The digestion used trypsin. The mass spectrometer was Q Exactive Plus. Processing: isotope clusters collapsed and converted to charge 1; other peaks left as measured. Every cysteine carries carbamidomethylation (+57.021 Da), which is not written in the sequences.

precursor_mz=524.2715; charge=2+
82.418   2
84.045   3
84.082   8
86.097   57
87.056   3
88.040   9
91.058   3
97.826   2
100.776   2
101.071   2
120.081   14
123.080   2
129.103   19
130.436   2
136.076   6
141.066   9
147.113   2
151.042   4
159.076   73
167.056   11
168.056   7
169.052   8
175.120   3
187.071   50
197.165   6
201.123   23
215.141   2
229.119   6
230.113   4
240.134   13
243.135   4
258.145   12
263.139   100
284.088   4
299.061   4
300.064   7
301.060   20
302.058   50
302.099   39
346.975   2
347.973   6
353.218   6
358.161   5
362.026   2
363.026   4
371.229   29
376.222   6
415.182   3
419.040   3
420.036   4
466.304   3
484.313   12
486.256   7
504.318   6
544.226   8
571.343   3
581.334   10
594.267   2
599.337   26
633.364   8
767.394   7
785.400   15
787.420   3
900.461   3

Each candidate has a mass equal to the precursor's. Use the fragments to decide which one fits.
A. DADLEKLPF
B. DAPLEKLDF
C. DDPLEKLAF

Candidate A. Matching b and y ions: 9 for A, 1 for B and 0 for C.

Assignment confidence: secure, 99%
Labelled peaks: 263.139 -> y2 | 159.076 -> a2 | 86.097 -> L/I immonium | 187.071 -> b2 | 302.099 -> b3 | 371.229 -> int LEK | 201.123 -> int DL-CO | 785.400 -> b7 | 120.081 -> F immonium | 240.134 -> int EK-H2O | 258.145 -> int EK | 484.313 -> int LEKL | 88.040 -> a1 | 84.082 -> K-NH3 immonium | 544.226 -> b5 | 633.364 -> y5 | 486.256 -> int DLEK | 767.394 -> b7-H2O | 376.222 -> y3 | 504.318 -> y4 | 229.119 -> int DL | 353.218 -> int LEK-H2O | 358.161 -> int DLE | 284.088 -> b3-H2O | 243.135 -> int LE | 84.045 -> E-H2O immonium | 415.182 -> b4 | 215.141 -> int LE-CO